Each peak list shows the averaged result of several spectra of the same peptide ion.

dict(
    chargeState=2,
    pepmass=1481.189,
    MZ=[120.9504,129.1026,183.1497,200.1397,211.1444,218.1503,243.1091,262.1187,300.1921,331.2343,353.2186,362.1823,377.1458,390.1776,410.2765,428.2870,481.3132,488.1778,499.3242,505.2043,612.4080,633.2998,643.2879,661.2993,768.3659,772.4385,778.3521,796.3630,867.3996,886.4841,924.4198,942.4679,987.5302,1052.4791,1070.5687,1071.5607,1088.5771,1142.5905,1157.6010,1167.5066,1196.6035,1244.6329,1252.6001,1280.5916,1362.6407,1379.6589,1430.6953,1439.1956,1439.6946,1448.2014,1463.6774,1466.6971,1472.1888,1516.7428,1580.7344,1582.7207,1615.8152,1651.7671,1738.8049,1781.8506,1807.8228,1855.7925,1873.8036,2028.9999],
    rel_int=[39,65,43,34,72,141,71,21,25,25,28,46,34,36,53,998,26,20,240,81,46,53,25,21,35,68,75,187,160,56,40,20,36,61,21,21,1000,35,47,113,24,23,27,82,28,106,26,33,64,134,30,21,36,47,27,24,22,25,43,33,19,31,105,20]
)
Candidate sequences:
  GANFDKYAGQDIVSNASC(+31.99)TTNC(+57.02)LAPLAK: high
PTMs: dioxidation on C18 and carbamidomethylation on C22; Calculated mass: 2960.3644 Da; Intensity explained: 87%; From protein: Glyceraldehyde-3-phosphate dehydrogenase A (gapA, P0A9B2); Residues: 133-160; Organism: Escherichia coli
Interpreted peaks: y2 at 218.1503; y3 at 331.2343; y4 at 428.2870; y5 at 499.3242; y6 at 612.4080; y7 at 772.4385; y8 at 886.4841; y9 at 987.5302; y10 at 1088.5771; y15 at 1582.7207; b3 at 243.1091; b4 at 390.1776; b5 at 505.2043; b6 at 633.2998; b7 at 796.3630; b8 at 867.3996; b9 at 924.4198; b10 at 1052.4791; b11 at 1167.5066; b12 at 1280.5916; b13 at 1379.6589; b14 at 1466.6971; b15 at 1580.7344; b16 at 1651.7671; b17 at 1738.8049; b18 at 1873.8036; y1-H2O at 129.1026; y2-H2O at 200.1397; y4-H2O at 410.2765; y10-H2O at 1070.5687; y10-NH3 at 1071.5607; b5-NH3 at 488.1778; b7-H2O at 778.3521; b13-NH3 at 1362.6407; b18-H2O at 1855.7925; a4 at 362.1823; a7 at 768.3659; a12 at 1252.6001; prec-H2O(2+) at 1472.1888; int(PL-CO) at 183.1497; int(PL) at 211.1444; int(NF) at 262.1187; int(IVS) at 300.1921; int(APLA) at 353.2186; int(NFD) at 377.1458

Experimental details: Source species: Escherichia coli. Fragmentation technique: HCD.